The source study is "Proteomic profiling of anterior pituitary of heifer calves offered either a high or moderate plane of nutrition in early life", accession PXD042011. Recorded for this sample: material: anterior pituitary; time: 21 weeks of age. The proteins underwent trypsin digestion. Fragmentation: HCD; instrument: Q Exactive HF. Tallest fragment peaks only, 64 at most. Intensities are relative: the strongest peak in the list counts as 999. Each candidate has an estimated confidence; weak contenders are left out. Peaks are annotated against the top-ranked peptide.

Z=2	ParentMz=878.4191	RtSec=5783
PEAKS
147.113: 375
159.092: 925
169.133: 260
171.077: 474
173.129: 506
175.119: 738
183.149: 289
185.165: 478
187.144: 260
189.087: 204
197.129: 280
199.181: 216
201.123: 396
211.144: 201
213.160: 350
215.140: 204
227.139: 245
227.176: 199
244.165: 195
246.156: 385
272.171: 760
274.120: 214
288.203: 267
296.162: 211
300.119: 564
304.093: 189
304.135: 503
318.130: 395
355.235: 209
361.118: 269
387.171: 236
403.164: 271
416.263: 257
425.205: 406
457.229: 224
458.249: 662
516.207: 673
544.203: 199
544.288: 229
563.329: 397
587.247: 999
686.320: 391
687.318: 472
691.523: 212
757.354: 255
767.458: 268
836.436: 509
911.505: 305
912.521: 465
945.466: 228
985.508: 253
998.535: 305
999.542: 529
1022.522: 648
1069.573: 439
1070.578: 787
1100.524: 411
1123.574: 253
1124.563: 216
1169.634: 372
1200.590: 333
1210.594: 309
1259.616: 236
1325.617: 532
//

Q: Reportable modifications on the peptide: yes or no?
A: No.

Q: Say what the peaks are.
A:
* 175.119 = y1
* 288.203 = y2
* 416.263 = y3
* 563.329 = y4
* 836.436 = y6
* 1022.522 = y7
* 1123.574 = y8
* 1210.594 = y9
* 1325.617 = y10
* 189.087 = b2
* 318.130 = b3
* 171.077 = b2-H2O
* 300.119 = b3-H2O
* 159.092 = imm. W

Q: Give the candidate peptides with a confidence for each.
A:
  STELDSTWSWFQLR (0.99)